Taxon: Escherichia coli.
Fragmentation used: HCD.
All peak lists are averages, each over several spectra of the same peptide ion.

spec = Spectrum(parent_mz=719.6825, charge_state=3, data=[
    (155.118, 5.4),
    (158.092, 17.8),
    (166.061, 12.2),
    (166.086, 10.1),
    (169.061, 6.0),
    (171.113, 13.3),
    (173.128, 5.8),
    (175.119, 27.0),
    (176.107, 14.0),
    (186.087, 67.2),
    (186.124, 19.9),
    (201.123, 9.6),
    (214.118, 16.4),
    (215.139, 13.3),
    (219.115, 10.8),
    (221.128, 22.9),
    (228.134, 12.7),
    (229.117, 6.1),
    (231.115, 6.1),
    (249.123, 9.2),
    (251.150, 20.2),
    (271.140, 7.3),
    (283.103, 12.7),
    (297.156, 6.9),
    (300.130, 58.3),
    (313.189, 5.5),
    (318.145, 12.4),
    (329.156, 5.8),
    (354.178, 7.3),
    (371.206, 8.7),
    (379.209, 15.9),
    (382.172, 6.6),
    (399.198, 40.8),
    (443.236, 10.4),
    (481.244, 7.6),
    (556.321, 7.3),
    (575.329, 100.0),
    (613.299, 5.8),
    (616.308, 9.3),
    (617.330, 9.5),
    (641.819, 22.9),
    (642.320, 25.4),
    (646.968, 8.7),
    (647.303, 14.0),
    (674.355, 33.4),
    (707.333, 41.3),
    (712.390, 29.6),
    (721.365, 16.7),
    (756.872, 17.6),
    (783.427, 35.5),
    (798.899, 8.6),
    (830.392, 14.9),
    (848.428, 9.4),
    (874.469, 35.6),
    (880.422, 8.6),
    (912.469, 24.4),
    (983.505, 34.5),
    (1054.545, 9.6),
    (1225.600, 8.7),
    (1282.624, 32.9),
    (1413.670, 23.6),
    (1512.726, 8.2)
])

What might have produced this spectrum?
1. NANVVM(ox)VMGGNAAEAHPVGFR - 99%

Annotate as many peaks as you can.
{"y5": 575.329, "b2": 186.087, "b3": 300.130, "y14^2": 707.333, "b4": 399.198, "y7": 783.427, "y9": 983.505, "y13": 1282.624, "y6": 712.390, "y1": 175.119, "y13^2 iso1": 642.320, "y8": 912.469, "y14": 1413.670, "y13^2": 641.819, "int(NV-28)": 186.124, "a2": 158.092, "y15^2": 756.872, "int(NV)": 214.118, "y3": 379.209, "y16^2": 830.392, "b3-17": 283.103, "y10": 1054.545, "y12": 1225.600, "a4": 371.206, "y15": 1512.726, "b5-17": 481.244, "b4-17": 382.172, "int(VM)": 231.115, "b2-17": 169.061, "int(NVV)": 313.189}

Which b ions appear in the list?
b2, b3 and b4.

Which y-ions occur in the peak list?
y1, y3, y5, y6, y7, y8, y9, y10, y12, y13, y14, y15 and y16.

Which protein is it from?
Formate dehydrogenase, nitrate-inducible, major subunit (fdnG, P24183), residues 222 to 242.